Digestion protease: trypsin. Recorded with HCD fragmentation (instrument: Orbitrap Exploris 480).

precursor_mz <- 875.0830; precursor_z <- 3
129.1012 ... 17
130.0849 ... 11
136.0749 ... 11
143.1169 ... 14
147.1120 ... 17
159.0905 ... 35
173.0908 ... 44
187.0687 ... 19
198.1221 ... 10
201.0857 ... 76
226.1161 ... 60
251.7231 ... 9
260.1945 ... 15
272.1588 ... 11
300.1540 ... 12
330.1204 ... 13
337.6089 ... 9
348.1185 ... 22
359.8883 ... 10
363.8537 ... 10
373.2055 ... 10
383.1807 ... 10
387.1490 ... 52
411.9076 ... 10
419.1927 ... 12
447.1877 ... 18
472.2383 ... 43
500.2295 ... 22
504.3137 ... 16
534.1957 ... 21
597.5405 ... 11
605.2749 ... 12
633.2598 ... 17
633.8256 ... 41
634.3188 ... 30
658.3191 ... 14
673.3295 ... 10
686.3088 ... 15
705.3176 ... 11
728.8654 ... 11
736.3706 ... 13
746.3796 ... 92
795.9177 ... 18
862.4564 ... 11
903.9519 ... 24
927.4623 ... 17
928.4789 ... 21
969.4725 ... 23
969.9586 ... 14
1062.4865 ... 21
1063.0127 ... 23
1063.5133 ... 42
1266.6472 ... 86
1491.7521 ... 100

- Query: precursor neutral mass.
  2622.227 Da, calculated as (m/z − 1.00728) × 3.

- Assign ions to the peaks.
  129.1012,y1-H2O
130.0849,y1-NH3
147.1120,y1
159.0905,Imm-W
173.0908,a2
187.0687,int. EG
198.1221,int. PQ-CO
201.0857,b2
226.1161,int. PQ
260.1945,y2
300.1540,int. EGI
348.1185,int. MTD
387.1490,b4
447.1877,int. MTDV
472.2383,a5
500.2295,b5
504.3137,y4
534.1957,int. WMTD
633.8256,y11^2
658.3191,a6
686.3088,b6
746.3796,y13^2
795.9177,y14^2
903.9519,y16^2
927.4623,y8
969.4725,y17^2
1266.6472,y11
1491.7521,y13

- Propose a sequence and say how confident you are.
  #1 AEEGIWMTDVPQPELGHNDIMIK	fairly high, 90%

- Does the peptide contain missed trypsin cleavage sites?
  No missed cleavages.

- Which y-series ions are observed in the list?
  y1, y2, y4, y8, y11, y13, y14, y16 and y17.

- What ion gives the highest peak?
  The signal at m/z 1491.7521 is annotated y13: the last 13 residues (PQPELGHNDIMIK), charge 1+.

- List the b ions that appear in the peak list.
  b2, b4, b5 and b6.